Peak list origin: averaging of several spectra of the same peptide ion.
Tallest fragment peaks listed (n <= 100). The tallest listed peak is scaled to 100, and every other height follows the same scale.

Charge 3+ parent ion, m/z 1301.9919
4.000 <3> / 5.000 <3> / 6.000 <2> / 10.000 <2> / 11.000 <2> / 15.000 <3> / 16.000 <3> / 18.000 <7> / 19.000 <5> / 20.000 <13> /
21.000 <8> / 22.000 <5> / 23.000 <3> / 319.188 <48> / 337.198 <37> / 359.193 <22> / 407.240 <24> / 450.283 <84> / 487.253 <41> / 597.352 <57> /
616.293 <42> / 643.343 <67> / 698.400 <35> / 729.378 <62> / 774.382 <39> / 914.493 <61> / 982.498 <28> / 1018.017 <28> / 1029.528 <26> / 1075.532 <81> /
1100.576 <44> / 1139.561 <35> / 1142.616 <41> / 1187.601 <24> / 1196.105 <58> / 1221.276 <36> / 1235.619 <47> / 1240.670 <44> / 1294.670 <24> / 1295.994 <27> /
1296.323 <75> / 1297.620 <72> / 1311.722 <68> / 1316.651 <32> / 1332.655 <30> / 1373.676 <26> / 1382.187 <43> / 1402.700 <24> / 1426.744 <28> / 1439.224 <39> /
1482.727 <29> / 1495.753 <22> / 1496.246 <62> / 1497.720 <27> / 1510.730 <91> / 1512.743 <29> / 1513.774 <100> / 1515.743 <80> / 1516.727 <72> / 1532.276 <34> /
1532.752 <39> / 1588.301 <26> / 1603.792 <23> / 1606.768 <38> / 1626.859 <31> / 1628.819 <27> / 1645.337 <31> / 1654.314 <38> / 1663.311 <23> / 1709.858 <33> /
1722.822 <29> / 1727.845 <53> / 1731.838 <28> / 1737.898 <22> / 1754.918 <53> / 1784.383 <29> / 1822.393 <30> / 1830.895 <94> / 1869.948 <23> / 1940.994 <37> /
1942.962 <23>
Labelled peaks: 359.19 y3, 487.25 y4, 616.29 y5, 729.38 y6, 1240.67 y11, 1311.72 y12, 1426.74 y13, 1513.77 y14, 1626.86 y15, 1754.92 y16, 1869.95 y17, 1940.99 y18, 1294.67 y24^2, 1402.70 y26^2, 1495.75 y28^2, 1603.79 y30^2, 1654.31 y31^2, 1727.85 y32^2, 1784.38 y33^2, 1235.62 y34^3, 337.20 b3, 450.28 b4, 597.35 b5, 698.40 b6, 1100.58 b10, 1187.60 b11, 1316.65 b12, 1373.68 b13, 1510.73 b14, 1722.82 b16, 982.50 b18^2, 1018.02 b19^2, 1075.53 b20^2, 1139.56 b21^2, 1196.11 b22^2, 1332.66 b25^2, 1382.19 b26^2, 1496.25 b28^2, 1588.30 b30^2, 1830.90 b34^2, 1737.90 y16-NH3, 319.19 b3-H2O, 1822.39 b34-NH3^2, 1482.73 a14, 1295.99 parent-H2O^3, 1296.32 parent-NH3^3
What it could be: {"AKHLFTSESVSEGHPDKIADQISDAVLDAILEQDPK": 0.99}
Calculated mass: 3902.9538 Da
Matched intensity: 68%
Protein: S-adenosylmethionine synthase (metK, P0A817)
Location: 2-37

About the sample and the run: This sample is of Escherichia coli origin. Spectra were acquired by HCD fragmentation.